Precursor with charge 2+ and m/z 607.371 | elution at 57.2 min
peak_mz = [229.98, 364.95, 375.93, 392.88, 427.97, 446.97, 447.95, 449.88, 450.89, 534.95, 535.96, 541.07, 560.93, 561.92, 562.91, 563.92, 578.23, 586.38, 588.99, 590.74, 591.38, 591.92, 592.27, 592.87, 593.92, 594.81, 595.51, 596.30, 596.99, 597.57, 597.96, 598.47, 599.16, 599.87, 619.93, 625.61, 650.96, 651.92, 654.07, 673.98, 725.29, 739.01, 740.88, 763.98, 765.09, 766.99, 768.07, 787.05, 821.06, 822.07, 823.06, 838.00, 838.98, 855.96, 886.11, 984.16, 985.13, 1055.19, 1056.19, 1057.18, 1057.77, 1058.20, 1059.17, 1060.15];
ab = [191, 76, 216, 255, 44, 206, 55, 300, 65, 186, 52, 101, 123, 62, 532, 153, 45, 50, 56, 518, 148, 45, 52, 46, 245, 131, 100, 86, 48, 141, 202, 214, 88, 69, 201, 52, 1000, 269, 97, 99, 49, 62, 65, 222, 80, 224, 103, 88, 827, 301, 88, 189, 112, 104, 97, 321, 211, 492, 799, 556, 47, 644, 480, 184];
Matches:
  [+229.1629]-YGIGFAK[+229.1629]	high, 95%
Mods: a TMT 6/10/11-plex tag on the N-terminus and a TMT 6/10/11-plex tag on K7
Theoretical neutral mass: 1212.7272 Da
Protein: Protein Wnt-7a (WNT7A, O00755)
Location: 158-164
Protein's organism: Homo sapiens
Observed mass: 1212.727 Da
Fragment matches:
| m/z | ion |
|---|---|
| 364.95 | a1 |
| 375.93 | y1 |
| 392.88 | b1 |
| 446.97 | y2 |
| 447.95 | y2 M+1 |
| 449.88 | b2 |
| 450.89 | b2 M+1 |
| 534.95 | a3 |
| 562.91 | b3 |
| 563.92 | b3 M+1 |
| 593.92 | y3 |
| 597.96 | p-H2O++ |
| 619.93 | b4 |
| 650.96 | y4 |
| 651.92 | y4 M+1 |
| 739.01 | a5 |
| 766.99 | b5 |
| 768.07 | b5 M+1 |
| 821.06 | y6 |
| 822.07 | y6 M+1 |
| 838.00 | b6 |
| 838.98 | b6 M+1 |

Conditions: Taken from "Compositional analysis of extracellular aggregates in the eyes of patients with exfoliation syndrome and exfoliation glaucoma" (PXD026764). Sample organism: Homo sapiens. Experimental condition: material: lens capsule; fraction: 35% acetonitrile elution step. The digestion used trypsin. For these measurements the instrument was Orbitrap Fusion and fragmentation was done by CID. Fragments were measured at unit resolution, so match them within 0.5 m/z.